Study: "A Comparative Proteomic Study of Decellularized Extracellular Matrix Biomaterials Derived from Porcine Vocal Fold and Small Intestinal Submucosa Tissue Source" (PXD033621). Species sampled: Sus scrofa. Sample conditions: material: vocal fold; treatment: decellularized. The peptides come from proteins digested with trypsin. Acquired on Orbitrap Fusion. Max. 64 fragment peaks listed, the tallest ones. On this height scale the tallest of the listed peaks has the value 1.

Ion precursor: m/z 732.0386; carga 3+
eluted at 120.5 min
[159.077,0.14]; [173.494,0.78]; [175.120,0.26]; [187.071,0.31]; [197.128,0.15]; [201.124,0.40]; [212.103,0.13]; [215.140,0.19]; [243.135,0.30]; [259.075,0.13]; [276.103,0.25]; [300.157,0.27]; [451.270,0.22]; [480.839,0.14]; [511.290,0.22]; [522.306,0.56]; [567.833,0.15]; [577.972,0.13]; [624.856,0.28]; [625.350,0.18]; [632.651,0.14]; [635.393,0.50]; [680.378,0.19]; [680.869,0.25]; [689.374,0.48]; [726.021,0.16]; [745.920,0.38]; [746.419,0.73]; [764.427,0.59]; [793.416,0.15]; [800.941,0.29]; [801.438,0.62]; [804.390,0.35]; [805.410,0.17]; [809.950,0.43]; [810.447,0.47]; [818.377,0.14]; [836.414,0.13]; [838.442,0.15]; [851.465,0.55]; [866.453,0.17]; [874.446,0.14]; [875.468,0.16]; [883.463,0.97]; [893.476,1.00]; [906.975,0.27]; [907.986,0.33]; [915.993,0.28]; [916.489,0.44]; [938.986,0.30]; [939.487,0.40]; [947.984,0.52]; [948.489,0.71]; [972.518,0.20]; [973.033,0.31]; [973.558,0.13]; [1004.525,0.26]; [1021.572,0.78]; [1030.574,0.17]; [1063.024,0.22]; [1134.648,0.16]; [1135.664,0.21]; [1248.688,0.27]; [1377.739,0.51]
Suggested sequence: ADLEM(ox)QIENLKEELAYLR
Conf.: 99%
Modified residues: oxidation on M5; Formula: C95H156N24O33S; Monoisotopic mass: 2193.0987 Da; Precursor error: -2.2 ppm; Share of listed intensity explained: 74%; Measured neutral mass: 2193.094 Da; Order not shown by the fragments: A1-D2, Y16-L17
Fragment matches: a2 = 159.077; y1 = 175.120; b2 = 187.071; LE-CO internal = 215.140; LE internal = 243.135; M(ox)Q internal = 276.103; b3 = 300.157; y3 = 451.270; y8++ = 511.290; y4 = 522.306; y9++ = 567.833; y10++ = 624.856; y5 = 635.393; y11-H2O++ = 680.378; y11-NH3++ = 680.869; y11++ = 689.374; y12++ = 745.920; y6-H2O = 746.419; y6 = 764.427; y13-H2O++ = 800.941; y13-NH3++ = 801.438; y13++ = 809.950; y13++ isotope = 810.447; y14-CH4SO++ = 851.465; y14-H2O++ = 874.446; y7-H2O = 875.468; y14++ = 883.463; y7 = 893.476; y15-CH4SO++ = 915.993; y15-CH4SO++ isotope = 916.489; y15-H2O++ = 938.986; y15-NH3++ = 939.487; y15++ = 947.984; y15++ isotope = 948.489; y16++ = 1004.525; y8 = 1021.572; y9 = 1134.648; y10 = 1248.688; y11 = 1377.739